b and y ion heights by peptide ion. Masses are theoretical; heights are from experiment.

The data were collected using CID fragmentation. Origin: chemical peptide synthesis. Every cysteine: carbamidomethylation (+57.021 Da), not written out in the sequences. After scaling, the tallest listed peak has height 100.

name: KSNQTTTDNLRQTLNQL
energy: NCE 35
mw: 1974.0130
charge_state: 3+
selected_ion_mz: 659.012
mz: [216.134, 260.160, 330.669, 374.203, 381.193, 436.751, 438.707, 458.236, 487.287, 493.293, 495.728, 550.315, 552.270, 559.283, 588.335, 630.321, 658.352, 694.350, 708.876, 716.394, 744.874, 759.400, 761.379, 801.416, 823.429, 858.437, 872.495, 876.406, 880.450, 922.466, 985.579, 990.449, 1099.622, 1103.533]
int: [1, 4, 1, 8, 1, 1, 1, 1, 3, 1, 1, 1, 6, 1, 2, 11, 1, 10, 1, 2, 21, 1, 1, 100, 1, 47, 3, 1, 1, 46, 1, 1, 1, 1]
label: ["b2", "y2", "b6²⁺", "y3", "b7²⁺", "y7²⁺", "b8²⁺", "b4", "y4", "y8²⁺", "b9²⁺", "y9²⁺", "b10²⁺", "b5", "y5", "b11²⁺", "y11²⁺", "b12²⁺", "y12²⁺", "y6", "b13²⁺", "y13²⁺", "b7", "b14²⁺", "y14²⁺", "b15²⁺", "y7", "b8", "y15²⁺", "b16²⁺", "y8", "b9", "y9", "b10"]

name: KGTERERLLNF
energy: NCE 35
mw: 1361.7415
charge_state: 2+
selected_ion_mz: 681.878
mz: [280.129, 287.171, 351.182, 393.213, 396.224, 416.214, 429.233, 474.275, 485.775, 506.297, 538.796, 542.317, 572.315, 589.320, 617.831, 662.398, 701.358, 791.441, 857.459, 947.542, 970.543, 1076.585, 1083.627, 1177.632, 1197.670, 1234.654]
int: [10, 3, 1, 3, 1, 13, 31, 53, 19, 6, 12, 61, 26, 24, 100, 69, 50, 37, 9, 27, 2, 1, 1, 2, 1, 1]
label: ["y2", "b3", "b6²⁺", "y3", "y6²⁺", "b4", "b7²⁺", "y7²⁺", "b8²⁺", "y4", "y8²⁺", "b9²⁺", "b5", "y9²⁺", "y10²⁺", "y5", "b6", "y6", "b7", "y7", "b8", "y8", "b9", "y9", "b10", "y10"]

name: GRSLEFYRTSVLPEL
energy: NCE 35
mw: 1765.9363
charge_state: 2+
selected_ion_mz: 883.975
mz: [261.145, 301.162, 358.197, 414.246, 427.214, 471.281, 505.264, 539.301, 543.289, 555.788, 570.350, 599.304, 648.838, 657.382, 677.356, 690.357, 705.380, 733.898, 753.907, 758.429, 777.414, 818.428, 853.420, 855.465, 914.531, 1009.521, 1077.594, 1110.569, 1197.601, 1224.662, 1296.670, 1353.705, 1409.754, 1466.789, 1506.806, 1553.821, 1635.849]
int: [1, 2, 19, 3, 1, 4, 5, 1, 27, 9, 1, 8, 14, 1, 1, 5, 43, 1, 13, 1, 1, 100, 8, 7, 4, 3, 7, 1, 1, 32, 1, 4, 2, 6, 1, 15, 1]
label: ["y2", "b3", "y3", "b4", "b7²⁺", "y4", "b8²⁺", "y9²⁺", "b5", "b9²⁺", "y5", "b10²⁺", "b11²⁺", "y6", "y11²⁺", "b6", "b12²⁺", "y12²⁺", "b13²⁺", "y7", "y13²⁺", "b14²⁺", "b7", "y14²⁺", "y8", "b8", "y9", "b9", "b10", "y10", "b11", "y11", "b12", "y12", "b13", "y13", "b14"]

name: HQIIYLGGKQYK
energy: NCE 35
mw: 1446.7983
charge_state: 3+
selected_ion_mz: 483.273
mz: [147.113, 219.621, 246.650, 266.125, 283.668, 310.176, 312.179, 328.182, 340.690, 379.209, 384.724, 397.232, 413.235, 438.235, 478.764, 492.293, 505.793, 535.306, 566.330, 569.822, 591.848, 623.351, 651.354, 655.356, 655.877, 680.373, 768.440, 793.457, 825.462, 882.483, 956.520, 1010.578, 1069.604, 1138.637, 1182.688]
int: [2, 1, 1, 12, 1, 4, 5, 4, 21, 11, 2, 25, 1, 4, 1, 32, 1, 9, 3, 5, 43, 15, 6, 100, 100, 86, 7, 15, 3, 2, 7, 2, 2, 1, 1]
label: ["y1", "y3²⁺", "b4²⁺", "b2", "y4²⁺", "y2", "y5²⁺", "b5²⁺", "y6²⁺", "b3", "b6²⁺", "y7²⁺", "b7²⁺", "y3", "y8²⁺", "b4", "b9²⁺", "y9²⁺", "y4", "b10²⁺", "y10²⁺", "y5", "b11²⁺", "b5", "y11²⁺", "y6", "b6", "y7", "b7", "b8", "y8", "b9", "y9", "b10", "y10"]